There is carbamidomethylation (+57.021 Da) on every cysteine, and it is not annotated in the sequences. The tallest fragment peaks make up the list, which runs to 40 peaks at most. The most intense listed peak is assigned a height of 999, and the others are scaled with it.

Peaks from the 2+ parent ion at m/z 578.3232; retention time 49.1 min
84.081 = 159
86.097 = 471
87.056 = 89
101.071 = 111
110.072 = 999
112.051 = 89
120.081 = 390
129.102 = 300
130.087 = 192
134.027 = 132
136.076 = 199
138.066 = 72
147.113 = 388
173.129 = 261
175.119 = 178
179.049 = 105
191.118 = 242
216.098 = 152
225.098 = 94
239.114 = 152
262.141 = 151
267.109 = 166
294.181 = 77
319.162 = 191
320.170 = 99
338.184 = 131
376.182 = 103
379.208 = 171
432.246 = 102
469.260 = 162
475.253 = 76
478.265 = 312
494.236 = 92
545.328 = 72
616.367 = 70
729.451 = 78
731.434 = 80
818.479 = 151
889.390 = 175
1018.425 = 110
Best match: SLHSSVLIGDK
P(correct): 99%
Theoretical neutral mass: 1154.6295 Da | Precursor error: +2.0 ppm | Bonds covered: 8 of 10 | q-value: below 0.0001 | Protein match: Host cell factor homolog hcf-1 (hcf-1, G5EC23) | Residues: 270-280 | Taxon: Caenorhabditis elegans | Residues the ladder does not order: S1-L2, S5-V6
Assigned peaks: 147.113 y1 | 262.141 y2 | 319.162 y3 | 432.246 y4 | 545.328 y5 | 731.434 y7 | 478.265 y9²⁺ | 338.184 b3 | 129.102 y1-H2O | 130.087 y1-NH3 | 469.260 y9-H2O²⁺ | 320.170 b3-H2O | 494.236 b5-H2O | 173.129 a2 | 225.098 int HS | 84.081 imm(K-NH3) | 86.097 imm(L/I) | 110.072 imm(H)

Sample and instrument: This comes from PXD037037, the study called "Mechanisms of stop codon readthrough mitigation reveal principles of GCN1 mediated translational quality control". Organisms in this study: Caenorhabditis elegans and Homo sapiens. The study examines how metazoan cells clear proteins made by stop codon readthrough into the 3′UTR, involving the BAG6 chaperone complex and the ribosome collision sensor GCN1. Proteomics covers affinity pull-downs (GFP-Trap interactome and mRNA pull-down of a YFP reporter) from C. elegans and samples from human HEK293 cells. Enzyme: trypsin. Fragmentation by HCD; spectra measured on Q Exactive HF.